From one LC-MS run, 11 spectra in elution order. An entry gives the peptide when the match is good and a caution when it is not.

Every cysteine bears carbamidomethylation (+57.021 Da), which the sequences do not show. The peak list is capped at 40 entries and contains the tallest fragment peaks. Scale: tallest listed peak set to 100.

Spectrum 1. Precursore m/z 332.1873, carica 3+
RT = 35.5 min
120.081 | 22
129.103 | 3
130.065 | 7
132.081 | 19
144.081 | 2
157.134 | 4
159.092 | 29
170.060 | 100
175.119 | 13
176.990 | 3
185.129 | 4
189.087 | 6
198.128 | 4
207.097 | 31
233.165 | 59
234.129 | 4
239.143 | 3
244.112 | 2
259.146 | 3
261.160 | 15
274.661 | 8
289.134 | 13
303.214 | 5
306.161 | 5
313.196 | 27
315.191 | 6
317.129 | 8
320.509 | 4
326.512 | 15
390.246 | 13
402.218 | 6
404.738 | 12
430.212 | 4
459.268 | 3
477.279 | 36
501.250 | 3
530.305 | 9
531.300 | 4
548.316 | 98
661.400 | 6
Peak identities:
175.119 → y1
303.214 → y2
390.246 → y3
477.279 → y4
239.143 → y4²⁺
548.316 → y5
274.661 → y5²⁺
661.400 → y6
404.738 → y7²⁺
459.268 → y4-H2O
530.305 → y5-H2O
306.161 → a2
326.512 → precursor-NH3³⁺
157.134 → int(IA-CO)
185.129 → int(IA)
233.165 → int(FI-CO)
261.160 → int(FI)
120.081 → imm(F)
159.092 → imm(W)
Sequence: WFIASSKR
Confidence: confident, 99%
Elemental formula: C47H71N13O11
Organism: Homo sapiens
Neutral mass: 993.540 Da
Order not shown by the fragments: none

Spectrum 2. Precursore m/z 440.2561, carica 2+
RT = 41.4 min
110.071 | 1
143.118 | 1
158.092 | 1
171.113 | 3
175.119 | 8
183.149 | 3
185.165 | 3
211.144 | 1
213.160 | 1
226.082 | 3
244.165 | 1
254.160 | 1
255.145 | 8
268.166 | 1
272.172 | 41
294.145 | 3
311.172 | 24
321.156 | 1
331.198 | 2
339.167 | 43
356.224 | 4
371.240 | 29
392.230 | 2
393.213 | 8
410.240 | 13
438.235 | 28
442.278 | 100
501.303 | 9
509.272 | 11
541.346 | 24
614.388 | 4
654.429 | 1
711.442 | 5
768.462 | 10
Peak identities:
175.119 → y1
272.172 → y2
371.240 → y3
442.278 → y4
541.346 → y5
654.429 → y6
226.082 → b2
339.167 → b3
438.235 → b4
509.272 → b5
158.092 → y1-NH3
254.160 → y2-H2O
255.145 → y2-NH3
321.156 → b3-H2O
311.172 → a3
410.240 → a4
143.118 → int(VA-CO)
171.113 → int(VA)
185.165 → int(LV-CO)
213.160 → int(LV)
268.166 → int(AVP)
Sequence: [Gln->pyro-Glu]-QNLVAVPR
Confidence: confident, 99%
Elemental formula: C39H66N12O11
Organism: Homo sapiens
Neutral mass: 878.498 Da
Order not shown by the fragments: Q1-N2

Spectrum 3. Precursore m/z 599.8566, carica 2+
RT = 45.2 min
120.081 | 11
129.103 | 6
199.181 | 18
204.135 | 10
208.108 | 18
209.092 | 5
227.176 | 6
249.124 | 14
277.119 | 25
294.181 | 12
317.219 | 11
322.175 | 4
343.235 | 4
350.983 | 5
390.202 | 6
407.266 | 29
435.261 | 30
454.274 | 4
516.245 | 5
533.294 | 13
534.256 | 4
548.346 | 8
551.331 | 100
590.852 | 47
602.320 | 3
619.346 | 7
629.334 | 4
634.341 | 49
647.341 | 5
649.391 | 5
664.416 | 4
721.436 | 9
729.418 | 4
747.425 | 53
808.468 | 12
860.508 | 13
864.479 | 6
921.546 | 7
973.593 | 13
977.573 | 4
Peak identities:
204.135 → y2
317.219 → y3
533.294 → y5
634.341 → y6
747.425 → y7
860.508 → y8
973.593 → y9
129.103 → y1-H2O
729.418 → y7-H2O
208.108 → b2-H2O
209.092 → b2-NH3
322.175 → b3-NH3
435.261 → b4-NH3
548.346 → b5-NH3
649.391 → b6-NH3
864.479 → b8-H2O
977.573 → b9-H2O
590.852 → precursor-H2O²⁺
199.181 → int(II-CO)
227.176 → int(II)
Sequence: QPIILTSELGK
Confidence: confident, 99%
Elemental formula: C54H95N13O17
Organism: Homo sapiens
Neutral mass: 1197.699 Da
Order not shown by the fragments: Q1-P2, S7-E8, G10-K11

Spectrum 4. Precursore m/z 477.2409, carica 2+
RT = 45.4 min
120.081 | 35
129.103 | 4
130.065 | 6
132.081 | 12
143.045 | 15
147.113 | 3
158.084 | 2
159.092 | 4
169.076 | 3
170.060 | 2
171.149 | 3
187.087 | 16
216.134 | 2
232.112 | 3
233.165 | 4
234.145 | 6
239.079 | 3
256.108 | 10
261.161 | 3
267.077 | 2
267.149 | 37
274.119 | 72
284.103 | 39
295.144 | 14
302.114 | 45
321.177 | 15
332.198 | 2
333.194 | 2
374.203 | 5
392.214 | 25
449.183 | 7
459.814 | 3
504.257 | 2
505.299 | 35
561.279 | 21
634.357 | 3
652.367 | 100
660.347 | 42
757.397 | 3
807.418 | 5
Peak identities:
147.113 → y1
234.145 → y2
321.177 → y3
392.214 → y4
505.299 → y5
652.367 → y6
302.114 → b2
449.183 → b3
129.103 → y1-H2O
216.134 → y2-H2O
374.203 → y4-H2O
634.357 → y6-H2O
284.103 → b2-H2O
274.119 → a2
233.165 → int(FI-CO)
261.161 → int(FI)
332.198 → int(FIA)
120.081 → imm(F)
159.092 → imm(W)
Sequence: DWFIASSK
Confidence: confident, 99%
Elemental formula: C45H64N10O13
Organism: Homo sapiens
Neutral mass: 952.467 Da
Order not shown by the fragments: D1-W2

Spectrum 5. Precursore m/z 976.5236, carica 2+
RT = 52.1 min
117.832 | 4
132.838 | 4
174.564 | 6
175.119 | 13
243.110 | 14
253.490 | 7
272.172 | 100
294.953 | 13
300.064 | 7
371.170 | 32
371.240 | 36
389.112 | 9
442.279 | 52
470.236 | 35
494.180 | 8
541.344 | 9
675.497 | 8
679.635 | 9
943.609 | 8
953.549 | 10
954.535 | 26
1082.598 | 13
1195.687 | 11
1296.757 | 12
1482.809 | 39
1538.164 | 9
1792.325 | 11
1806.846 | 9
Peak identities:
175.119 → y1
272.172 → y2
371.240 → y3
442.279 → y4
541.344 → y5
954.535 → y9
1082.598 → y10
1195.687 → y11
1482.809 → y13
243.110 → b2
371.170 → b3
470.236 → b4
Sequence: NQQVWTLQGQN[Deamidated]LVAVPR
Confidence: possible, 55%
Alternatives: NQQVWTLQGQ[Deamidated]NLVAVPR - possible, 40%
The site of the modification is ambiguous.
Organism: Homo sapiens
Neutral mass: 1951.033 Da

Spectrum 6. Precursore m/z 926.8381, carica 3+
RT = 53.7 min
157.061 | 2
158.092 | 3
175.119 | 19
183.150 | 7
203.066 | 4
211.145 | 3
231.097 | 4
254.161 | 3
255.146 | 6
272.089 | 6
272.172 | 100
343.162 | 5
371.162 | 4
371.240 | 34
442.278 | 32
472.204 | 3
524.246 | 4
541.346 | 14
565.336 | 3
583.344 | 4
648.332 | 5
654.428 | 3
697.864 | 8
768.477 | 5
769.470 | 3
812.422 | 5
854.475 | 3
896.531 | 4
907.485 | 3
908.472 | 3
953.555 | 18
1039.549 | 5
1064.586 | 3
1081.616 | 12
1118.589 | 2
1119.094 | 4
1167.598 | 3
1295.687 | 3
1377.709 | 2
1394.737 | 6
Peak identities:
175.119 → y1
272.172 → y2
371.240 → y3
442.278 → y4
541.346 → y5
654.428 → y6
768.477 → y7
896.531 → y8
953.555 → y9
1081.616 → y10
158.092 → y1-NH3
254.161 → y2-H2O
255.146 → y2-NH3
1064.586 → y10-NH3
343.162 → int(IND)
Sequence: ITGTINDLNQQVWTLQGQNLVAVPR
Confidence: probable, 90%
Elemental formula: C122H200N36O38
Organism: Homo sapiens
Neutral mass: 2777.492 Da
Order not shown by the fragments: I1-L15

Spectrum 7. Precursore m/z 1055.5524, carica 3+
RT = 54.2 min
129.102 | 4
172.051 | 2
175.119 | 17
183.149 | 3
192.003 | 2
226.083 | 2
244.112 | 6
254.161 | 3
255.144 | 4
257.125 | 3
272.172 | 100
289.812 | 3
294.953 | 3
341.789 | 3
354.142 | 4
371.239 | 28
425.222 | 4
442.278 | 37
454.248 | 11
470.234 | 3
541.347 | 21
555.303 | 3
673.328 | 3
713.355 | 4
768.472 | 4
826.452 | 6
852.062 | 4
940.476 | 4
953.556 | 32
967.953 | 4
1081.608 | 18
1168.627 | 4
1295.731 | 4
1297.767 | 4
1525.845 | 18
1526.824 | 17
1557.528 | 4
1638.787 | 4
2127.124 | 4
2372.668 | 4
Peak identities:
175.119 → y1
272.172 → y2
371.239 → y3
442.278 → y4
541.347 → y5
768.472 → y7
953.556 → y9
1081.608 → y10
1295.731 → y12
254.161 → y2-H2O
255.144 → y2-NH3
257.125 → int(QQ)
Sequence: CKPITGTINDLN[Deamidated]QQVWTLQGQNLVAVPR
Confidence: unlikely, 25%
Alternatives: CKPITGTIN[Deamidated]DLNQQVWTLQGQNLVAVPR - unlikely, 20%; CKPITGTINDLNQQ[Deamidated]VWTLQGQNLVAVPR - unlikely, 20%; CKPITGTINDLNQ[Deamidated]QVWTLQGQNLVAVPR - unlikely, 15%
The site of the modification is ambiguous.
Organism: Homo sapiens
Neutral mass: 3163.635 Da

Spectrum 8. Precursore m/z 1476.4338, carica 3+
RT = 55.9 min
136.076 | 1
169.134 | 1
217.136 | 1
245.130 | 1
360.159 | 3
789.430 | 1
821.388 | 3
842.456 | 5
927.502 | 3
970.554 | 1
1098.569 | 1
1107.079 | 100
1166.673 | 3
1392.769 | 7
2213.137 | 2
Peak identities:
842.456 → y6
970.554 → y7
1166.673 → y9
1392.769 → y11
789.430 → y13²⁺
927.502 → y15²⁺
2213.137 → y18
1107.079 → y18²⁺
1098.569 → y18-NH3²⁺
360.159 → b5-NH3²⁺
217.136 → int(PF-CO)
245.130 → int(PF)
136.076 → imm(Y)
Sequence: [Acetyl]-LYCEKVGEQPTLQLKEQKIMDLYGQPEPVKPFLFYR
Confidence: possible, 60%
Neutral mass: 4426.280 Da

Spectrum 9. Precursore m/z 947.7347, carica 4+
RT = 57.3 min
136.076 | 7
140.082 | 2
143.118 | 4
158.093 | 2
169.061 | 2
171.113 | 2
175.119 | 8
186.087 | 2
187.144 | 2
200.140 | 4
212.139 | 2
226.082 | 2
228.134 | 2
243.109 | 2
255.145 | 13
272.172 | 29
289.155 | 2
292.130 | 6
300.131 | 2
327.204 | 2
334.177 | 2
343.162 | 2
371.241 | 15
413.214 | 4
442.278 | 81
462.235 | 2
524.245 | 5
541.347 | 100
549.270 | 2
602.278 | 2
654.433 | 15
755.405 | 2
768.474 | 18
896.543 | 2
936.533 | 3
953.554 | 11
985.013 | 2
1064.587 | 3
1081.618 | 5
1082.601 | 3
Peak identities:
175.119 → y1
272.172 → y2
371.241 → y3
442.278 → y4
541.347 → y5
654.433 → y6
768.474 → y7
953.554 → y9
1081.618 → y10
158.093 → y1-NH3
255.145 → y2-NH3
936.533 → y9-NH3
1064.587 → y10-NH3
143.118 → int(VA-CO)
171.113 → int(VA)
186.087 → int(QG)
200.140 → int(IN-CO)
228.134 → int(IN)
243.109 → int(NQ)
292.130 → int(YQ)
300.131 → int(GQN)
327.204 → int(NLV)
343.162 → int(IND)
413.214 → int(GQNL)
136.076 → imm(Y)
Sequence: VYQSM[Oxidation]CKPITGTINDLNQQVWTLQGQNLVAVPR
Confidence: probable, 90%
Elemental formula: C165H267N47O51S2
Organism: Homo sapiens
Neutral mass: 3786.910 Da
Order not shown by the fragments: V1-L23, G25-Q26

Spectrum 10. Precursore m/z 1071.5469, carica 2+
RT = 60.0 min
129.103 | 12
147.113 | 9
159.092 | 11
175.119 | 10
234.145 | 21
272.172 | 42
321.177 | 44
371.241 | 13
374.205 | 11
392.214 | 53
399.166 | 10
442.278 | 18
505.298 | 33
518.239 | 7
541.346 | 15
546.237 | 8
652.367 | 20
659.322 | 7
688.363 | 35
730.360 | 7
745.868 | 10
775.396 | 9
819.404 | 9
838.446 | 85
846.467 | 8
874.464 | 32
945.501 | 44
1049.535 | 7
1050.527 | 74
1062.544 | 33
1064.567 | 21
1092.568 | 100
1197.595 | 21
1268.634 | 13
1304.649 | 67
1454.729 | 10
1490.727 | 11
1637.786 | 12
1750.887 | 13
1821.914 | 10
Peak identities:
147.113 → y1
234.145 → y2
321.177 → y3
392.214 → y4
505.298 → y5
652.367 → y6
838.446 → y7
1050.527 → y9
1197.595 → y10
1268.634 → y11
1454.729 → y13
688.363 → b6
775.396 → b7
874.464 → b8
945.501 → b9
1092.568 → b10
1304.649 → b12
1490.727 → b13
745.868 → b13²⁺
1637.786 → b14
819.404 → b14²⁺
1750.887 → b15
1821.914 → b16
129.103 → y1-H2O
374.205 → y4-H2O
846.467 → a8
1064.567 → a10
1062.544 → precursor-H2O²⁺
399.166 → int(PDW)
546.237 → int(FPDW)
659.322 → int(PDWFI)
730.360 → int(PDWFIA)
159.092 → imm(W)
Sequence: RTSTLESVAFPDWFIASSK
Confidence: confident, 99%
Elemental formula: C98H148N24O30
Organism: Homo sapiens
Neutral mass: 2141.079 Da
Order not shown by the fragments: R1-E6, P11-D12

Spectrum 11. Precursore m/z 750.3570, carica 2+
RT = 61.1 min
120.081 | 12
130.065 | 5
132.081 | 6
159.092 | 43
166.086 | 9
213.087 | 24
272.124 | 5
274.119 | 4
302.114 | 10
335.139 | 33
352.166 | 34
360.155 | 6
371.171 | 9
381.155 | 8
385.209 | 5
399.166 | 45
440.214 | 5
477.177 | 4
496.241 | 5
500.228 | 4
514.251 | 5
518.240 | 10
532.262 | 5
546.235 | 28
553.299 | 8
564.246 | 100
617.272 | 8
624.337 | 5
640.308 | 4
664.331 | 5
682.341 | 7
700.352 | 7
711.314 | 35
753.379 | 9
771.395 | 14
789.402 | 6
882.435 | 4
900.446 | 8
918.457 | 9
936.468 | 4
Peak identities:
166.086 → y1
352.166 → y2
564.246 → y4
711.314 → y5
532.262 → b5
789.402 → b8
936.468 → b9
546.235 → y4-H2O
272.124 → b3-H2O
385.209 → b4-H2O
514.251 → b5-H2O
700.352 → b7-H2O
771.395 → b8-H2O
918.457 → b9-H2O
213.087 → int(PD)
274.119 → int(DW-CO)
302.114 → int(DW)
360.155 → int(FPD)
399.166 → int(PDW)
120.081 → imm(F)
159.092 → imm(W)
Sequence: TSTLESVAFPDWF
Confidence: probable, 90%
Elemental formula: C71H98N14O22
Organism: Homo sapiens
Neutral mass: 1498.699 Da
Order not shown by the fragments: T1-E5, S6-A8, P10-D11

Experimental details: Sample species: Homo sapiens. The experiment used HCD for fragmentation.